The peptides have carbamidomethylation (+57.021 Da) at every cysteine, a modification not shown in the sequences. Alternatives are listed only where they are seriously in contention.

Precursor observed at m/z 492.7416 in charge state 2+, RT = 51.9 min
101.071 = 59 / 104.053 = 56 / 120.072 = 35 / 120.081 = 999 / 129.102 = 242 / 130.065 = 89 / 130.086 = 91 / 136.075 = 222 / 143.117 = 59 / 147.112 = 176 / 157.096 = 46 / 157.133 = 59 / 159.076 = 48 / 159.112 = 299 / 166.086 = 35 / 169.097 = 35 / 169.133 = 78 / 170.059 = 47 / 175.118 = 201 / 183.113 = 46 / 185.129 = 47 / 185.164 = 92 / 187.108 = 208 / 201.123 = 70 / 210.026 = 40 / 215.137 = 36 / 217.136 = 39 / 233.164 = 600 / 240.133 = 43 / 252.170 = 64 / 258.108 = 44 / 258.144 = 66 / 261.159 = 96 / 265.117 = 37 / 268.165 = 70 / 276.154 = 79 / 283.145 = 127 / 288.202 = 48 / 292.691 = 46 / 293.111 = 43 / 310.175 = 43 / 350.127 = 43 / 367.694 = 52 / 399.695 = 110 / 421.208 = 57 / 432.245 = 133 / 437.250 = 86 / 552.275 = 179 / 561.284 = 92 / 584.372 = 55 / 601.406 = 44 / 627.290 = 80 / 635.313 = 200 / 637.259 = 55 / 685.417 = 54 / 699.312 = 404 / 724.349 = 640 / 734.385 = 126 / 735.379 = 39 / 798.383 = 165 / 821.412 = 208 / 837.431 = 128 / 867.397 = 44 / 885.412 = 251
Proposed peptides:
* VSVM(+15.99)DYVR (prob. 90%)
Chemical formula: C42H69N11O14S | Error: -6.1 ppm | Intensity explained: 36% | Backbone bonds with an ion: 6 of 7 | Observed mass: 983.469 Da | Residues the ladder does not order: Y6-V7
Interpreted peaks: y_1 at 175.118, y_3 at 437.250, y_4 at 552.275, y_5 at 699.312, y_6 at 798.383, y_6^2 at 399.695, y_7 at 885.412, b_2 at 187.108, y_5-64 at 635.313, y_6-64 at 734.385, y_6-64^2 at 367.694, y_7-64 at 821.412, y_7-18 at 867.397, b_2-18 at 169.097, b_3-18 at 268.165, a_2 at 159.112, imm M at 104.053, imm Y at 136.075
Apparently also in the isolation window: FLYEGVEK/2 at m/z 492.76, with y_1 at 147.112, b_2 at 261.159, y_2 at 276.154, y_4 at 432.245, y_5 at 561.284, y_6 at 724.349, y_7 at 837.431

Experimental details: The sample was obtained from Marchantia polymorpha. Experimental condition: run type: fraction series; material: thallus with rhizoids; pooled conditions: Tak-1, Tak-2, Mpfer-1, Mpmri-1; extract: strong cation exchange fractionation; fraction: SCX fraction 6. The digest was prepared with trypsin. Fragmentation by HCD; spectra measured on Q Exactive Plus.